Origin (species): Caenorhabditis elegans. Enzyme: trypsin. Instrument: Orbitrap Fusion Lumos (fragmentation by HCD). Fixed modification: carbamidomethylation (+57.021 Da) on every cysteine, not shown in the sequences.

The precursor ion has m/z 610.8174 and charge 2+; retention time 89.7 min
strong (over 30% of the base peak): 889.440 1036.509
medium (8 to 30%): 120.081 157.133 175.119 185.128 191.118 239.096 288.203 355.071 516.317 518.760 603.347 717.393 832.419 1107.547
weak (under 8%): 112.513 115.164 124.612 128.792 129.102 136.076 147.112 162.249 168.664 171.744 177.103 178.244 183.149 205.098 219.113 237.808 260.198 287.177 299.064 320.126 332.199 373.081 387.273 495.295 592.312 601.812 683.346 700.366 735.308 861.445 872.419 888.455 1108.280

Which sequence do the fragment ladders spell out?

The neutral mass calculated from the precursor m/z 610.8174 and charge 2+ is 1219.620 Da.

y series, read from the C-terminus, starting from water plus a proton (19.018):
y1 175.119: +156.101 = R
y2 288.203: +113.084 = L/I
y3 387.273: +99.070 = V
y4 516.317: +129.044 = E
y5 603.347: +87.030 = S
y6 717.393: +114.046 = N
y7 832.419: +115.026 = D
y8 889.440: +57.021 = G
y9 1036.509: +147.069 = F
y10 1107.547: +71.038 = A
Spacing between the final y ion and MH+: 113.08 = L/I

The b series is read from the N-terminus and starts from a proton (1.007):
b2 185.128: +184.121 = a gap (could be A + L/I, in either order)
b3 332.199: +147.071 = F

Peptide match LAFGDNSEVIR; calc. mass 1219.620 Da. The masses do not tell L from I, so that choice is not read from the ladders.

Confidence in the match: 0.99
Annotated peaks: imm(F) 120.08 | a(2) 157.13 | y(1) 175.12 | internal FG-CO 177.10 | b(2) 185.13 | internal AF-CO 191.12 | internal FG 205.10 | internal AF 219.11 | y(2) 288.20 | internal FGD 320.13 | b(3) 332.20 | y(3) 387.27 | y(4) 516.32 | y(9)^2+ 518.76 | precursor-H2O^2+ 601.81 | y(5) 603.35 | y(6)-NH3 700.37 | y(6) 717.39 | y(7) 832.42 | y(8)-NH3 872.42 | y(8) 889.44 | y(9) 1036.51 | y(10) 1107.55